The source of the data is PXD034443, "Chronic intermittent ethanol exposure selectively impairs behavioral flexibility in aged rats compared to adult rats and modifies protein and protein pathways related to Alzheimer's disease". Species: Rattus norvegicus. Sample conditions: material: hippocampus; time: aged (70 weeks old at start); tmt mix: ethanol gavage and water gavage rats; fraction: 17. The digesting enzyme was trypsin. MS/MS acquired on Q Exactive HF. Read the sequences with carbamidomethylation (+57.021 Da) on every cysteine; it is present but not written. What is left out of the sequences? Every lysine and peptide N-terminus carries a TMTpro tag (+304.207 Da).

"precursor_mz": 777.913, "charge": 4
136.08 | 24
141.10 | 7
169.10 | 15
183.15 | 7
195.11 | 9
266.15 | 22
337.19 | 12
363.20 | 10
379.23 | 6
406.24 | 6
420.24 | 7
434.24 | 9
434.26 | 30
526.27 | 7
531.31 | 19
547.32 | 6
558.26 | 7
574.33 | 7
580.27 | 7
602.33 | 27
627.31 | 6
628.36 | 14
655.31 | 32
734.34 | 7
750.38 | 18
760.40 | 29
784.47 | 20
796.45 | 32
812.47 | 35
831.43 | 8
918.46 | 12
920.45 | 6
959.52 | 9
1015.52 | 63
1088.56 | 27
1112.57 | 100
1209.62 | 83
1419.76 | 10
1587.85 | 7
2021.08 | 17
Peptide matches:
  EPPPAYEPPAPAPAPLPPPSAPSVQSSR (confidence 99%)
PTMs: only the fixed ones
Formula: C136[13C]7H219N33[15N]2O42
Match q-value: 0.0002
Protein match: Secretory carrier-associated membrane protein (Scamp3, A6J6C4)
Interpreted peaks: Imm-Y 136.08, internal PA-CO 141.10, internal PA 169.10, internal PP 195.11, internal PPA 266.15, internal PAPA 337.19, internal PPPA 363.20, internal PAPL 379.23, internal PPAPA 434.24, b1 434.26, internal PPPAY 526.27, b2 531.31, internal PAPAPL 547.32, internal PPAYE 558.26, b3 628.36, internal PPPAYE 655.31, y7 760.40, b5 796.45, y8 831.43, y9 918.46, b6 959.52, y10 1015.52, b7 1088.56, y11 1112.57, y12 1209.62, y14 1419.76, y16 1587.85, y21 2021.08